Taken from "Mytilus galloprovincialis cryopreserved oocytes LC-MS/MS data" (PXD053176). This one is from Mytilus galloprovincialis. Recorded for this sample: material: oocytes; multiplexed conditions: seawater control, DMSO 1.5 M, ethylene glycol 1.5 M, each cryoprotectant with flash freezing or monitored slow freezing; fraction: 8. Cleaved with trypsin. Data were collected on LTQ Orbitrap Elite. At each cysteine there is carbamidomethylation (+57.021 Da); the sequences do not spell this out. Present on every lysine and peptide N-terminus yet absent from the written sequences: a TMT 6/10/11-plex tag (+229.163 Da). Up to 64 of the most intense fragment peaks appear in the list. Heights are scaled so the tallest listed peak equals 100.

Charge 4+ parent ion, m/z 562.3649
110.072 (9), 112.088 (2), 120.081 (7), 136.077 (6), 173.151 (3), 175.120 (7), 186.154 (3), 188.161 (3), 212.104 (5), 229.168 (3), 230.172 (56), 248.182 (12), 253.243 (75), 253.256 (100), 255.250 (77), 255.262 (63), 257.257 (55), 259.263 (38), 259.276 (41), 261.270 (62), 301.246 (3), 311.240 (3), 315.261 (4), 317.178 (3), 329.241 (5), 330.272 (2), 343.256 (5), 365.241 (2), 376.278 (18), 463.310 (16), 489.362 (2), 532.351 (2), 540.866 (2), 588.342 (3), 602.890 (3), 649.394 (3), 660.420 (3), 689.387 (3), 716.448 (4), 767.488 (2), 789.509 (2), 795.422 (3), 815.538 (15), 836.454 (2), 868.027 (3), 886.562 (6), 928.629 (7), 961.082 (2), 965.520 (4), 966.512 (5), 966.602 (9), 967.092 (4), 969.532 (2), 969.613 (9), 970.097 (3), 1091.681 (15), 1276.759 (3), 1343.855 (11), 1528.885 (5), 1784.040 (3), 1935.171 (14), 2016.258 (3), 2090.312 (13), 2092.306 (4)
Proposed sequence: LKDLYIRPNIVSK 0.90
Chemical formula: C96[13C]12H183N22[15N]3O25
Calculated mass: 2245.4131 Da
Share of listed intensity explained: 20%
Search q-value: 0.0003
Measured neutral mass: 2245.430 Da
Peak identities: 230.172 [cleaved tag]; 376.278 [y1]; 463.310 [y2]; 1091.681 [b5]; 815.538 [b3]; 1343.855 [b7-17]; 928.629 [b4]; 136.077 [imm. Y]; 886.562 [y6]; 343.256 [b1]; 716.448 [y10^2+]; 315.261 [a1]; 602.890 [b6^2+]; 112.088 [imm. R-17]; 789.509 [y5]